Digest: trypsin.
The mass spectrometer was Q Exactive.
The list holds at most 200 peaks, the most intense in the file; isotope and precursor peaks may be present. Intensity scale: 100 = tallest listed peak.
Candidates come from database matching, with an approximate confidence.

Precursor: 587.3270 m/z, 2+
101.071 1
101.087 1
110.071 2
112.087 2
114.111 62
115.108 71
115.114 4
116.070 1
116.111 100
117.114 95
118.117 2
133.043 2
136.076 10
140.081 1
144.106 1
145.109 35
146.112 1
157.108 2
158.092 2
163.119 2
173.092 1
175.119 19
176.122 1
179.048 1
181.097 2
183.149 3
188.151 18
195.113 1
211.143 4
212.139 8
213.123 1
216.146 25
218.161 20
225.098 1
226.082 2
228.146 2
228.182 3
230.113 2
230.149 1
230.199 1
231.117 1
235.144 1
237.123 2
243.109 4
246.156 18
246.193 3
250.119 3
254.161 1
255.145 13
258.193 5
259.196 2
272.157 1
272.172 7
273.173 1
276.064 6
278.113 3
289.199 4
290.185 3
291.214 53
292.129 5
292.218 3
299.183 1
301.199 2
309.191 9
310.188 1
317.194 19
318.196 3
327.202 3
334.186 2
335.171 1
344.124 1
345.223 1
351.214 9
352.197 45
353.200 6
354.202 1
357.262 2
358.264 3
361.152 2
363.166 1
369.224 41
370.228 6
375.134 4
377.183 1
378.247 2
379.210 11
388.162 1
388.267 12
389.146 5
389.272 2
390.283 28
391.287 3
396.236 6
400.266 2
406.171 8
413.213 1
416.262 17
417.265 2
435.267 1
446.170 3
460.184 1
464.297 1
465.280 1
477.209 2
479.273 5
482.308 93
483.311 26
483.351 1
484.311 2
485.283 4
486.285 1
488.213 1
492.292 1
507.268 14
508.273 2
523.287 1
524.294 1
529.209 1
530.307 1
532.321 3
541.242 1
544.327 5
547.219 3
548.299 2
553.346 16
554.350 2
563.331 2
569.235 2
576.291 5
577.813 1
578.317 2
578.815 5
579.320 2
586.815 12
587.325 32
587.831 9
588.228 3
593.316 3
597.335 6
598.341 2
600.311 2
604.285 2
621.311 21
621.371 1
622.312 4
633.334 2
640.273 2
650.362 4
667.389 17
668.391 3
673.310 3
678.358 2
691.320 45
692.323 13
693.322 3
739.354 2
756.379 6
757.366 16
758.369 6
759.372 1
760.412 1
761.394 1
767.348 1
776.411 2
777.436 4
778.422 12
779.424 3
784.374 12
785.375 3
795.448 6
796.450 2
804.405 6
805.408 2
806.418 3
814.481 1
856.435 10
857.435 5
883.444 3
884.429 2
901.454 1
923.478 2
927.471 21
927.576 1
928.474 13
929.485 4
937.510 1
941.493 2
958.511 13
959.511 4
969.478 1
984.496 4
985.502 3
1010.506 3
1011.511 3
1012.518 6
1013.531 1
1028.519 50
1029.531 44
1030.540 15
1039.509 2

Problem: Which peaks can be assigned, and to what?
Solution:
ion	m/z
y1	291.214
y2	390.283
y3	553.346
y4	667.389
y5	795.448
y6	958.511
b1	216.146
b2	379.210
b3	507.268
b4	621.311
b5	784.374
b6	883.444
y4-NH3	650.362
y5-NH3	778.422
y6-NH3	941.493
b4-NH3	604.285
b5-NH3	767.348
a1	188.151
a2	351.214
a3	479.273
a4	593.316
a5	756.379
precursor-NH3++	578.815
precursor++	587.325
int NYV	377.183
int YQN	406.171
int YQNY	569.235
imm Q	101.071
imm Y	136.076
intact tag	145.109
tag reporter	114.111
tag reporter	115.108
tag reporter	115.114
tag reporter	116.111
tag reporter	117.114
tag reporter isotope	118.117
intact tag isotope	146.112
y1 isotope	292.218
y2 isotope	391.287
b3 isotope	508.273
y3 isotope	554.350
precursor-NH3++ isotope	579.320
precursor++ isotope	587.831
b4 isotope	622.312
y4 isotope	668.391
y5-NH3 isotope	779.424
b5 isotope	785.375
y5 isotope	796.450
y6 isotope	959.511

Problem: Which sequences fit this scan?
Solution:
1) [iTRAQ4plex]-AYQNYVK[iTRAQ4plex]	0.99

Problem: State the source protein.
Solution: Neprilysin (Mme, Q61391), residues 661 to 667.

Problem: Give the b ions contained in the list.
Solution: b1, b2, b3, b4, b5 and b6.